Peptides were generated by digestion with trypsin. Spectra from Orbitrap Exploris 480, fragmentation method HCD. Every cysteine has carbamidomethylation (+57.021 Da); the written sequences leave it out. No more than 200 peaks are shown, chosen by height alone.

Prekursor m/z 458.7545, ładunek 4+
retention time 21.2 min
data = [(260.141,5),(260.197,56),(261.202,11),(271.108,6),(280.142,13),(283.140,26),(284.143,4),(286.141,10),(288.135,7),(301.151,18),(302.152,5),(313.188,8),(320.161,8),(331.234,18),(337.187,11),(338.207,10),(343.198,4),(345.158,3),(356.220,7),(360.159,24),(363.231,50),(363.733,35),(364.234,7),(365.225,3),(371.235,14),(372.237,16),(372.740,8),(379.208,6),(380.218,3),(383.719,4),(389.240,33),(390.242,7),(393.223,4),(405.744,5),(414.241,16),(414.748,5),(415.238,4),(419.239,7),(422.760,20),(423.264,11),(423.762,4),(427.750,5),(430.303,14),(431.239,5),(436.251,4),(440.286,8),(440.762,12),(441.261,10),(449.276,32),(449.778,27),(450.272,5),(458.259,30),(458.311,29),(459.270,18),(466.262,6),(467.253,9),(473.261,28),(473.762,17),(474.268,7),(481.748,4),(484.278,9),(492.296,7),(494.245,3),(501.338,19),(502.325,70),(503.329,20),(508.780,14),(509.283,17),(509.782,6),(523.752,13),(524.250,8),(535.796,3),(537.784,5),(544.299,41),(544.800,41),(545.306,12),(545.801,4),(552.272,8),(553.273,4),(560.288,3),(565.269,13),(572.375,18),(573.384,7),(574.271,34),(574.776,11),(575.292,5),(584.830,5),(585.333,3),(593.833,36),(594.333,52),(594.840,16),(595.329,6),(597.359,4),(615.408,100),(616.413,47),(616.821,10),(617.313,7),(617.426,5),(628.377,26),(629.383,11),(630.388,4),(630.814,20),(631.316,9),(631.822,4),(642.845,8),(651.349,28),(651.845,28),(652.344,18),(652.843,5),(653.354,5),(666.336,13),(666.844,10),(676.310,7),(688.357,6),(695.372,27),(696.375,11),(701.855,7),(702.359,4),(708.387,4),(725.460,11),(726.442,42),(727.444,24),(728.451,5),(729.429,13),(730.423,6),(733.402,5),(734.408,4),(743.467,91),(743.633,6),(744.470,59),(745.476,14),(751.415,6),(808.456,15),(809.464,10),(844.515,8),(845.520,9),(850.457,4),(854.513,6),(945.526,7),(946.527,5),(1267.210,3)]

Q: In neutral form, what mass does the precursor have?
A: That works out to 1830.989 Da: (m/z − 1.00728) × 4.

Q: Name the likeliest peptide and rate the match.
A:
#1 GEFKDTRPDTLAAVAIK, 0.99

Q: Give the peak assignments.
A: 260.197 (y2), 331.234 (y3), 430.303 (y4), 501.338 (y5), 572.375 (y6), 628.377 (y12^2+), 523.752 (b9^2+), 574.271 (b10^2+), 630.814 (b11^2+), 666.336 (b12^2+), 701.855 (b13^2+), 565.269 (b10-H2O^2+), 261.202 (y2 M+1), 524.250 (b9^2+ M+1), 574.776 (b10^2+ M+1), 631.316 (b11^2+ M+1), 631.822 (b11^2+ M+2), 666.844 (b12^2+ M+1), 702.359 (b13^2+ M+1)
Likely co-fragmented peptide: ATQIIELK/2 at m/z 458.28, with 301.151 (b3), 389.240 (y3), 502.325 (y4), 615.408 (y5), 743.467 (y6), 844.515 (y7)